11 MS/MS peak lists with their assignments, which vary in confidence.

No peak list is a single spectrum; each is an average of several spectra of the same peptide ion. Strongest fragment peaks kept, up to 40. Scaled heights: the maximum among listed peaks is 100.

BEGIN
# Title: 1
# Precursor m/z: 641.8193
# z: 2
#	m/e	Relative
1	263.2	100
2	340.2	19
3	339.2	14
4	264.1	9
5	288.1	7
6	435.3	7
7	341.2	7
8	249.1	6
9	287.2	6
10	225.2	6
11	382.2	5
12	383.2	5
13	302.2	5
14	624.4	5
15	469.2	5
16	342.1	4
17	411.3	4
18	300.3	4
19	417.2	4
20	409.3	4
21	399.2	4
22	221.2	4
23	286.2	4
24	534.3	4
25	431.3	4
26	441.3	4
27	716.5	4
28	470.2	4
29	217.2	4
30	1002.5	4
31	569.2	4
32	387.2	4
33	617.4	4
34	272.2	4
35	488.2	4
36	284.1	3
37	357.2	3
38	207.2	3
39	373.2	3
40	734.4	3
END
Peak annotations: 221.2: a2; 249.1: b2; 263.2: y2; 288.1: b3-H2O; 373.2: y3-H2O; 417.2: b4-H2O; 431.3: y4-NH3; 435.3: b4; 534.3: b5; 716.5: b7-H2O; 734.4: b7; 1002.5: b10-H2O
Best match: FTGEVSLTGQPF (0.90)
Formula: C59H87N13O19
Explained intensity: 50%
Species: Escherichia coli
Residues the ladder does not order: F1-T2, G3-E4, S6-L7, T8-Q10, P11-F12

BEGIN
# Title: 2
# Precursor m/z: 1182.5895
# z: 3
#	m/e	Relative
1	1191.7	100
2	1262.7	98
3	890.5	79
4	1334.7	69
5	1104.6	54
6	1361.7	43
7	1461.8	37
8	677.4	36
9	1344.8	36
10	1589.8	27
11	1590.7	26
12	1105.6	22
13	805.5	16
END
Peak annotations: 677.4: y6 or b6; 805.5: b7; 890.5: y8; 1104.6: y10; 1105.6: y10 M+1; 1191.7: y11; 1262.7: y12; 1361.7: b12; 1461.8: y14; 1589.8: b14; 1590.7: b14 M+1
Best match: AELLSYQDNNNVLDPQAQAQAASTLVNTLMGQK (0.90)
Formula: C150H245N43O54S
Explained intensity: 84%
Residues the ladder does not order: A1-Q7, D8-V12, L13-D14, P15-A19, Q20-A21, T24-L25, V26-K33

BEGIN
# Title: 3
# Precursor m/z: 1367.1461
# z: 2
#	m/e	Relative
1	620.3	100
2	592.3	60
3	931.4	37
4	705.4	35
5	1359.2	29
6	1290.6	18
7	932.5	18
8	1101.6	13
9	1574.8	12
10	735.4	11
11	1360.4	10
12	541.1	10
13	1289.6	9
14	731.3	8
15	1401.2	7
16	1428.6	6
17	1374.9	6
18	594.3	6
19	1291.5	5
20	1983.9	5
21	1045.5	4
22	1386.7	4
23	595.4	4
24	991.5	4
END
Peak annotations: 541.1: y5; 592.3: a6; 620.3: b6; 705.4: a7; 731.3: y15++; 931.4: y9 or b9; 1101.6: y11; 1289.6: y13; 1574.8: y16; 1983.9: y20-NH3
Best match: Q[Gln->pyro-Glu]AQDGHLPTLDLTASTGISDTSYSGSK (0.90)
Formula: C115H181N31O46
Explained intensity: 69%
Species: Escherichia coli
Residues the ladder does not order: Q1-H6, L7-D11, T13-A14, S15-T16, G17-S22, Y23-K27

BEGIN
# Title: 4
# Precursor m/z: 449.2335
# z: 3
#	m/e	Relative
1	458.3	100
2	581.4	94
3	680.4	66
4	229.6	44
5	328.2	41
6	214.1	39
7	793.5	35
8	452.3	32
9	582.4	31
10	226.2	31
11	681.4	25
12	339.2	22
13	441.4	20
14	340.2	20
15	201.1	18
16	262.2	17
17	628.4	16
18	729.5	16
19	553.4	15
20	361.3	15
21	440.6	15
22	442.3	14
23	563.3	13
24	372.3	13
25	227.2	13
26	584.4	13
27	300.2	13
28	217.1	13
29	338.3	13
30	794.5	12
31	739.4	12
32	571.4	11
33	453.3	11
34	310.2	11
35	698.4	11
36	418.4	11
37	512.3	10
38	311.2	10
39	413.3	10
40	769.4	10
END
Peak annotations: 214.1: b2; 300.2: a3; 310.2: b3-H2O; 328.2: b3; 338.3: y2; 452.3: y3; 453.3: y3 M+1; 553.4: b5; 563.3: y4-H2O; 581.4: y4; 582.4: y4 M+1; 680.4: y5; 681.4: y5 M+1; 793.5: y6; 794.5: y6 M+1
Best match: NVNPQIVENYR (0.99)
Formula: C58H92N18O19
Explained intensity: 48%
Species: Escherichia coli
Residues the ladder does not order: N1-V2, P4-Q5, Y10-R11

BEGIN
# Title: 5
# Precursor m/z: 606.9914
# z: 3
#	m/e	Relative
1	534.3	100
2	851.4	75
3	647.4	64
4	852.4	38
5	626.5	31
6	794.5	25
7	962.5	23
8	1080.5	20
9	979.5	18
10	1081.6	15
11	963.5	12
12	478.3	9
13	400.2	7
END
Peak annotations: 534.3: y5; 626.5: b6; 647.4: y6; 794.5: y7; 851.4: y8; 852.4: y8 M+1; 962.5: y9-NH3; 963.5: y9-NH3 M+1; 979.5: y9; 1080.5: y10; 1081.6: y10 M+1
Best match: LNEGLVITQGFIGSENK (0.90)
Formula: C80H131N21O27
Explained intensity: 96%
Species: Escherichia coli
Residues the ladder does not order: L1-V6, G13-K17

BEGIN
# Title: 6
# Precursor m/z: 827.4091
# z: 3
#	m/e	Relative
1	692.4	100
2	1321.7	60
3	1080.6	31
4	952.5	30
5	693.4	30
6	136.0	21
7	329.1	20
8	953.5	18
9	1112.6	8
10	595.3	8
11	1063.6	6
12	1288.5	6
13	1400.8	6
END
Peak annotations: 329.1: b4; 595.3: y5; 692.4: y6; 693.4: y6 M+1; 952.5: y8; 953.5: y8 M+1; 1063.6: y9-NH3; 1080.6: y9; 1400.8: b13
Best match: ADAALLDEM[Oxidation]INNIQFIPGDFTR (0.60); something unlisted (0.40)

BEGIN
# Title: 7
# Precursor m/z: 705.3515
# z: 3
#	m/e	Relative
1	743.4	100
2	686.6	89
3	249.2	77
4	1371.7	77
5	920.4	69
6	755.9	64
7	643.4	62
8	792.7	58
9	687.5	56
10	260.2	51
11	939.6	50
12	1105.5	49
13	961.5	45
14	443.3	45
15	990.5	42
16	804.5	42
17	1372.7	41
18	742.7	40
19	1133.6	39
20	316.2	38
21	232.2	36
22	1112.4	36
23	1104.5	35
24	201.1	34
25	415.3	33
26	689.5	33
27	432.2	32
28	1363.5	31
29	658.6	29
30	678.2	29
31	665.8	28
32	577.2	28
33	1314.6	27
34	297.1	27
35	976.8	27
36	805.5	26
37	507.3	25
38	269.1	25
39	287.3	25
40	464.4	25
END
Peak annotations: 260.2: y2; 287.3: a4; 297.1: b4-H2O; 415.3: y4-NH3; 432.2: y4; 643.4: y18+++; 658.6: y11++; 678.2: y12-H2O++ or y12-NH3++; 689.5: y6; 743.4: y13++; 804.5: y7; 805.5: y7 M+1; 990.5: y8; 1105.5: y9
Best match: AN[Deamidated]GANTVIGPLN[Deamidated]WDEKGDLK (0.45); AN[Deamidated]GAN[Deamidated]TVIGPLNWDEKGDLK (0.45); ANGAN[Deamidated]TVIGPLN[Deamidated]WDEKGDLK (0.05)
Species: Escherichia coli

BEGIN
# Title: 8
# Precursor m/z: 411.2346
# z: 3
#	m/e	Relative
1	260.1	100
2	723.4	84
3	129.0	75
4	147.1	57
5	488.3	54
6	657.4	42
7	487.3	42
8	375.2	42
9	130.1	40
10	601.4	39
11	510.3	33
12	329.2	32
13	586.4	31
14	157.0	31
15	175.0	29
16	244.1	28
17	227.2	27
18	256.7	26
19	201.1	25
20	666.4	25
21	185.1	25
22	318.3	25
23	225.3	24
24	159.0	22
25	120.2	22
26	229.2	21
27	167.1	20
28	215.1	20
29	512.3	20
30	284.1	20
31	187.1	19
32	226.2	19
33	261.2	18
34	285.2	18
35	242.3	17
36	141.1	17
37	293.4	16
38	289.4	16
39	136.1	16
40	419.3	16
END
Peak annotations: 129.0: y1-H2O; 147.1: y1; 215.1: b4++; 227.2: b2-NH3; 244.1: b2; 256.7: b5-H2O++; 260.1: y2; 284.1: b3-NH3; 375.2: y3; 488.3: y4; 601.4: y5
Best match: KDGQTTLLDLK (0.99)
Formula: C53H94N14O19
Explained intensity: 39%
Species: Escherichia coli
Residues the ladder does not order: K1-D2, G3-Q4

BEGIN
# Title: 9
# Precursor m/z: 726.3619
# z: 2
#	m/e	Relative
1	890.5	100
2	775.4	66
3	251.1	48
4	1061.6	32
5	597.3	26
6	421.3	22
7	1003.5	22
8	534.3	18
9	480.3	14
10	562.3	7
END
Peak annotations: 251.1: a2; 421.3: a4; 534.3: a5; 562.3: b5; 775.4: y7; 890.5: y8; 1003.5: y9
Best match: N[Deamidated]YLGIDGIPEFGR (0.90)
Formula: C66H98N16O21
Explained intensity: 80%
Species: Escherichia coli
Residues the ladder does not order: N1-G4, G7-R13

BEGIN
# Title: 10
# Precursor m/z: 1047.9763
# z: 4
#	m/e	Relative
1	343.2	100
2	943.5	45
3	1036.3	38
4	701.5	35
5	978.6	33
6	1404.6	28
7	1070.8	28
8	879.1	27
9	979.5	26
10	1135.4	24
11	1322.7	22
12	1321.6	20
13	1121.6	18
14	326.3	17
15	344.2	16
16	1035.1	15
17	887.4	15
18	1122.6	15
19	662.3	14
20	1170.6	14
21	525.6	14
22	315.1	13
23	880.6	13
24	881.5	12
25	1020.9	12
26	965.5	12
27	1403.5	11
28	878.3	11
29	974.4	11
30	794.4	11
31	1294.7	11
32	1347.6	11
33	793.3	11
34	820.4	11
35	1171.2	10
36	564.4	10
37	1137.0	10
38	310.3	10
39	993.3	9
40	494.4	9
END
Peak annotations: 343.2: y3; 662.3: b6; 701.5: y7; 793.3: b7; 878.3: b17++; 880.6: b8; 887.4: y9; 965.5: a9; 974.4: y10; 978.6: b19++; 1035.1: b20++; 1070.8: b21++; 1121.6: b11; 1122.6: b11 M+1; 1135.4: b22++; 1170.6: b23++; 1321.6: b13 or y27++; 1347.6: y14; 1404.6: y15
Best match: RFDTAAMSIGALSPEAHEALAEAMNSIGGN[Deamidated]SNSGEGGEDPAR (0.45); RFDTAAMSIGALSPEAHEALAEAMNSIGGNSN[Deamidated]SGEGGEDPAR (0.35); RFDTAAMSIGALSPEAHEALAEAMN[Deamidated]SIGGNSNSGEGGEDPAR (0.10)
Species: Escherichia coli

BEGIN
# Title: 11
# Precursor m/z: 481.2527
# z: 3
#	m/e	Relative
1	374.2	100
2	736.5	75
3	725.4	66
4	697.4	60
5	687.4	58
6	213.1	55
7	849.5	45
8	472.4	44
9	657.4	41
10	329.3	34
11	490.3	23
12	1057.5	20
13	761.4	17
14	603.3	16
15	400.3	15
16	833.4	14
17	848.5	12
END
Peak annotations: 374.2: y3; 657.4: y11++; 725.4: b6
Best match: KVVWPDLDDAQR (0.90)
Formula: C64H100N18O20
Explained intensity: 30%
Species: Escherichia coli
Residues the ladder does not order: V2-D6, L7-D9, A10-R12

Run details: organism=Escherichia coli. Fragmentation technique: HCD. Fragment m/z values are accurate only to about 0.5.